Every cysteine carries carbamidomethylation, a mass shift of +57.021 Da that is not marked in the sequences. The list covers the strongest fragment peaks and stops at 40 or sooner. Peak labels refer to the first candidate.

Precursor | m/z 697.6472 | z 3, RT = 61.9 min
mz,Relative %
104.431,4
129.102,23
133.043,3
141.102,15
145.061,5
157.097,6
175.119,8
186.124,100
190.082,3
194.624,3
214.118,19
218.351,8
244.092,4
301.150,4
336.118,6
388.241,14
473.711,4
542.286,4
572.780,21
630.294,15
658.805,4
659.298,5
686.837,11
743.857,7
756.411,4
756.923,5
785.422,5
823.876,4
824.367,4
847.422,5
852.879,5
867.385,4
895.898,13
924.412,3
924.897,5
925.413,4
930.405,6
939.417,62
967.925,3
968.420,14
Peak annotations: nothing assigned
ID: unassigned
Observed mass: 2089.920 Da

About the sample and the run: Derived from Homo sapiens. Sample details: material: CD4+ T helper cells (TH0 culture); treatment: UV crosslinking; extract: oligo-dT RNA interactome capture eluate, RNase treated. Protease: trypsin. Data were collected with HCD fragmentation on Q Exactive HF.